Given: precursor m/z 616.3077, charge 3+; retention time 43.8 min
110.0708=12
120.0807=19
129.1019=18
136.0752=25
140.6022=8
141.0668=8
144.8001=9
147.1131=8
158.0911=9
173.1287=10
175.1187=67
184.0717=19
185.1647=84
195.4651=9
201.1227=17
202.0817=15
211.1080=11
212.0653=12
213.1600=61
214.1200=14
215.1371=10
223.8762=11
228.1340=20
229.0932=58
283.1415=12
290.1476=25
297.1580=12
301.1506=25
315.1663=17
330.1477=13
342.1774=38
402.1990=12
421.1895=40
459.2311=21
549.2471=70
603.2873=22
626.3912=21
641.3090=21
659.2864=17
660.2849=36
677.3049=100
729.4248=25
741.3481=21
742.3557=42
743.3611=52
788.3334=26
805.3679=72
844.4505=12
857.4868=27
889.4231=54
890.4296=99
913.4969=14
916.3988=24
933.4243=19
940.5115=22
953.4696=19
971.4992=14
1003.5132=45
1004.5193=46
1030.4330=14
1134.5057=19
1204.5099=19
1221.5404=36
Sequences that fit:
  LVVNSLSSNQQQQMDR | high
Modified residues: none | Molecular formula: C74H127N25O28S | Calculated monoisotopic mass: 1845.9003 Da | Error: +0.5 ppm | Intensity explained: 52% | Protein's organism: Toxoplasma gondii | Measured neutral mass: 1845.901 Da
Fragment matches: 175.1187 (y1), 290.1476 (y2), 421.1895 (y3), 549.2471 (y4), 677.3049 (y5), 805.3679 (y6), 933.4243 (y7), 1134.5057 (y9), 1221.5404 (y10), 213.1600 (b2), 626.3912 (b6), 158.0911 (y1-NH3), 660.2849 (y5-NH3), 330.1477 (y5-H2O++), 788.3334 (y6-NH3), 916.3988 (y7-NH3), 1030.4330 (y8-NH3), 1204.5099 (y10-NH3), 185.1647 (a2), 173.1287 (internal-SL-CO), 184.0717 (internal-NS-H2O), 201.1227 (internal-SL), 202.0817 (internal-NS), 214.1200 (internal-VN), 283.1415 (internal-VNS-H2O), 297.1580 (internal-NSL-H2O), 301.1506 (internal-VNS), 315.1663 (internal-NSL), 402.1990 (internal-NSLS)

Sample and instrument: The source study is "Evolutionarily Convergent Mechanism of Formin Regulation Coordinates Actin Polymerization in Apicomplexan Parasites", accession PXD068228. Derived from Toxoplasma gondii ME49. Digested with trypsin. Spectrometer: Orbitrap Eclipse.